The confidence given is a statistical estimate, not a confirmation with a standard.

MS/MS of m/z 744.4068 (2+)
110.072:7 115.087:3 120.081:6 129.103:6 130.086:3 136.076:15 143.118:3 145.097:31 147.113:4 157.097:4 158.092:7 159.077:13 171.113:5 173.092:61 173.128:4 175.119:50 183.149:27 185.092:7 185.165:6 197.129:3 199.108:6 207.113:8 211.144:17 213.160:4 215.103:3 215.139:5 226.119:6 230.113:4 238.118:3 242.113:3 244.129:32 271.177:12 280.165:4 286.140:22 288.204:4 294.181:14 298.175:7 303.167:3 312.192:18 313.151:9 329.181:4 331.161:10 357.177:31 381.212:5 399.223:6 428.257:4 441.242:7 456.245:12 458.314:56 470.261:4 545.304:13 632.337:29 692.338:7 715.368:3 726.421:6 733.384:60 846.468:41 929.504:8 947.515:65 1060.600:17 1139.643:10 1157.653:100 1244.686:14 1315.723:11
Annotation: 175.119 y(1) +R | 545.304 y(5) | 632.337 y(6) +S | 733.384 y(7) +T | 846.468 y(8) +L | 947.515 y(9) +T | 1060.600 y(10) +L | 1157.653 y(11) +P | 1244.686 y(12) +S | 1315.723 y(13) +A | 173.092 b(2) +TA | 244.129 b(3) +A | 331.161 b(4) +S | 158.092 y(1)-17 | 441.242 y(4)-17 | 715.368 y(7)-18 | 929.504 y(9)-18 | 1139.643 y(11)-18 | 226.119 b(3)-18 | 313.151 b(4)-18 | 145.097 a(2) | 303.167 a(4) | 157.097 int. SP-28 | 159.077 int. AS | 183.149 int. PL-28 | 185.092 int. SP | 197.129 int. LT-18 | 211.144 int. PL | 215.139 int. LT | 230.113 int. AAS | 280.165 int. SPL-18 | 294.181 int. PLT-18 | 298.175 int. SPL | 312.192 int. PLT | 399.223 int. SPLT
Leading candidate: TAASPLTLTSSPSVR (confident)
PTMs: none | Calculated mass: 1486.7991 Da | Precursor error: -0.1 ppm | Source protein: Myeloid leukemia factor isoform X1 (LOC118271750, A0A9R0D7X2) | Residues: 244-258 | Protein's organism: Spodoptera frugiperda | Order not fixed by the main ion series: T1-A2, S11-V14

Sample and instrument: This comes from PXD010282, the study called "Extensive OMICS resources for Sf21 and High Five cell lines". Species listed for the study: Spodoptera frugiperda and Trichoplusia ni. The sample: strain: Sf21; material: cells; extract: tryptic peptides, high pH reversed-phase prefractionated; method: MaxQuant Andromeda peak list, HCD FTMS. Peptides were generated by digestion with trypsin. Fragments with a clear isotope pattern were recalculated as singly charged ions.